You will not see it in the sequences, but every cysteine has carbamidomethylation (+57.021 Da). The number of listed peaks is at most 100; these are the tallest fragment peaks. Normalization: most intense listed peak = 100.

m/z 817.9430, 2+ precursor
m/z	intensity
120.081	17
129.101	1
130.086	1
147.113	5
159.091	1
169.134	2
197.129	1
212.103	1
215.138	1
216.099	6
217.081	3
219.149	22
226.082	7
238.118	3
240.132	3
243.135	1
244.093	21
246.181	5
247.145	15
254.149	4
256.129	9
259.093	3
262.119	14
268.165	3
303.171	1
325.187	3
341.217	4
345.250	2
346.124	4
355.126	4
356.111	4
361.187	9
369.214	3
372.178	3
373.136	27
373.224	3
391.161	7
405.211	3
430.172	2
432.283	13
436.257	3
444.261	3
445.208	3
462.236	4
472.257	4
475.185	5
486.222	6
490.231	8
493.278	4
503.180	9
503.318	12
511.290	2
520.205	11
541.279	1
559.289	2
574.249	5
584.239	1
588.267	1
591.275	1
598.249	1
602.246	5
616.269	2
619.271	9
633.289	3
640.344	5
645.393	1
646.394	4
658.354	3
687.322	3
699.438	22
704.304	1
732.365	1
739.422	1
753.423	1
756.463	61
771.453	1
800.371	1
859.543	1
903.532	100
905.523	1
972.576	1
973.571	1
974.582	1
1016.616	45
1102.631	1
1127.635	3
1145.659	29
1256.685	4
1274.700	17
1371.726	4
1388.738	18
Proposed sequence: VFNEEIFGPVASVVK
Chance of being right: 99%
Theoretical neutral mass: 1633.8716 Da; Precursor mass error: -0.1 ppm; Matched intensity: 82%; Species: Trichoplusia ni; Precursor neutral mass: 1633.871 Da; Order taken from the database: V1-F2, P9-V10
Assignments: immonium F (120.081), y1-H2O (129.101), y1-NH3 (130.086), y1 (147.113), int. PV-CO (169.134), int. PV (197.129), int. EI-CO (215.138), int. NE-CO (216.099), a2 (219.149), int. NE-H2O (226.082), int. EI (243.135), int. NE (244.093), y2 (246.181), b2 (247.145), int. GPV (254.149), int. EE (259.093), int. FN (262.119), int. PVA (268.165), int. GPVA (325.187), y7-H2O^2 (341.217), y3 (345.250), int. NEE-H2O (355.126), b3 (361.187), int. EEI (372.178), int. NEE (373.136), int. FNE (391.161), y4 (432.283), a4 (462.236), int. NEEI (486.222), b4 (490.231), y5 (503.318), int. FNEE (520.205), a5 (591.275), b5-NH3 (602.246), b5 (619.271), y7 (699.438), y8 (756.463), y9 (903.532), y10 (1016.616), y11 (1145.659), y12-H2O (1256.685), y12 (1274.700), y13-NH3 (1371.726), y13 (1388.738)

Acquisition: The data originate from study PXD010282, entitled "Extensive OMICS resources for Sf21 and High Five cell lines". Species listed for the study: Spodoptera frugiperda and Trichoplusia ni. Sample conditions: strain: High Five; material: cells; extract: tryptic peptides, high pH reversed-phase prefractionated; method: MaxQuant Andromeda peak list, HCD FTMS. Proteolysis: trypsin. Fragment m/z values are singly charged equivalents where a charge could be assigned, and as recorded otherwise.